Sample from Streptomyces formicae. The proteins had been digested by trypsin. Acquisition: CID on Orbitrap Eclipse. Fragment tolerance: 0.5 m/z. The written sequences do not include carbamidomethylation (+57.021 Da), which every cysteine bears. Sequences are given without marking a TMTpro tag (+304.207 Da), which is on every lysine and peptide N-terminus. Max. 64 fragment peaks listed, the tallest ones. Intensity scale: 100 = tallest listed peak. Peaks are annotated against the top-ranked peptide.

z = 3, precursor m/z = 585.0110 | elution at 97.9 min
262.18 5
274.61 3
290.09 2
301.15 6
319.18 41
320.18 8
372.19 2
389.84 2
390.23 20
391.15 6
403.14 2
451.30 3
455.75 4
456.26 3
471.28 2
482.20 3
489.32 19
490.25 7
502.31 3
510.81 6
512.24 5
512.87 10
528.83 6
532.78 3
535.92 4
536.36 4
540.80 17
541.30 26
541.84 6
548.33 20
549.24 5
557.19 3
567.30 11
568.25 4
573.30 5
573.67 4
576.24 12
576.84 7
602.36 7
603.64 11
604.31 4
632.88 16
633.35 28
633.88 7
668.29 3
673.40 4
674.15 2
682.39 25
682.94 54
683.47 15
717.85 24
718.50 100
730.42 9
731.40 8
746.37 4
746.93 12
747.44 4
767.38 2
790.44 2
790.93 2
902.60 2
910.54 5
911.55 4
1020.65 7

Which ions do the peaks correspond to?
y2 262.18
y3-H2O 301.15
y3 319.18
y4-H2O 372.19
y4 390.23
y4 isotope 391.15
y5 489.32
y5 isotope 490.25
y11++ 536.36
b7++ 541.30
b8-H2O++ 567.30
b8++ 576.24
y6 602.36
b9++ 633.35
y7 673.40
b3 682.39
b11++ 717.85
y8 730.42
b12++ 746.93
b5 910.54
b5 isotope 911.55

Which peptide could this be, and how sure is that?
LYTLDLGALVAGSR
Est. probability: 99%

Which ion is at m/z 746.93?
m/z 746.93 is b12++: the first 12 residues (LYTLDLGALVAG), charge 2+.